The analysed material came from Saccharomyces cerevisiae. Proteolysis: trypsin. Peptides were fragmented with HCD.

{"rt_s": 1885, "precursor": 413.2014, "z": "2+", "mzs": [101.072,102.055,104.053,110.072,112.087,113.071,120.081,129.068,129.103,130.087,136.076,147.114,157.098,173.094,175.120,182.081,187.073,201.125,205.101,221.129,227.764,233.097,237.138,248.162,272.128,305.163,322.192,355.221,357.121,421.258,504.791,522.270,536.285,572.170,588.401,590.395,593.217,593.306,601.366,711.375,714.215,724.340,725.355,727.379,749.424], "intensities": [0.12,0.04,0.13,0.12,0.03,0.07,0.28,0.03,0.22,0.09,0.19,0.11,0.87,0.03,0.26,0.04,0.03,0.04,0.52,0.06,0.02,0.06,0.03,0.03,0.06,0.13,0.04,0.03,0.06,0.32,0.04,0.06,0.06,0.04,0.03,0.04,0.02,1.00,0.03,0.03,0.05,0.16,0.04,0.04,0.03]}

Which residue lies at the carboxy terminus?
Arginine, symbol R.

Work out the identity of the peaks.
104.053: immonium M | 112.087: immonium R-NH3 | 120.081: immonium F | 175.120: y1 | 205.101: a2 | 233.097: b2 | 272.128: internal GDV | 305.163: y2-NH3 | 322.192: y2 | 421.258: y3 | 536.285: y4 | 593.306: y5

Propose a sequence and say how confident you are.
TMGDVFR (confidence 99%)

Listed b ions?
b2.